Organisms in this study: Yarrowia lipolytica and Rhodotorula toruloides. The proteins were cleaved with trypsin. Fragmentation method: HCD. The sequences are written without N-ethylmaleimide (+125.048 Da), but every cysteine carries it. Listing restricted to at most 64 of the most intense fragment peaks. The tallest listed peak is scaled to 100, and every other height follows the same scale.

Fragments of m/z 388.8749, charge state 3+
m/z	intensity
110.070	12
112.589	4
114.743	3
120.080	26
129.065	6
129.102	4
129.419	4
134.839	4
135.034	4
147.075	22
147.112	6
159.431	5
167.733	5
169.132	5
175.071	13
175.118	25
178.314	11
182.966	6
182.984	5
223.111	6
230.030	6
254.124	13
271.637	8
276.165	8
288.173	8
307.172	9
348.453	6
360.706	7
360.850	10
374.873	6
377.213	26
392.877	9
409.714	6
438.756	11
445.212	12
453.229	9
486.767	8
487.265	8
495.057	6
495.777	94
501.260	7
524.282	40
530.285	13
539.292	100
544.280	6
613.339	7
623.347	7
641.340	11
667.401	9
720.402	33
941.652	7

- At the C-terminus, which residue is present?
  R = arginine.

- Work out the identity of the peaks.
  * 175.118 = y(1)
* 276.165 = y(2)
* 377.213 = y(3)
* 524.282 = y(4)
* 623.347 = y(5)
* 720.402 = y(6)
* 360.706 = y(6)++
* 438.756 = y(7)++
* 495.777 = y(8)++
* 539.292 = y(9)++
* 175.071 = b(2)
* 445.212 = b(4)
* 223.111 = b(4)++
* 271.637 = b(5)++
* 641.340 = b(6)
* 486.767 = y(8)-H2O++
* 487.265 = y(8)-NH3++
* 530.285 = y(9)-H2O++
* 147.075 = a(2)
* 613.339 = a(6)
* 120.080 = F immonium

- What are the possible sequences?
  SSNRPVFTTR (firm, 99%)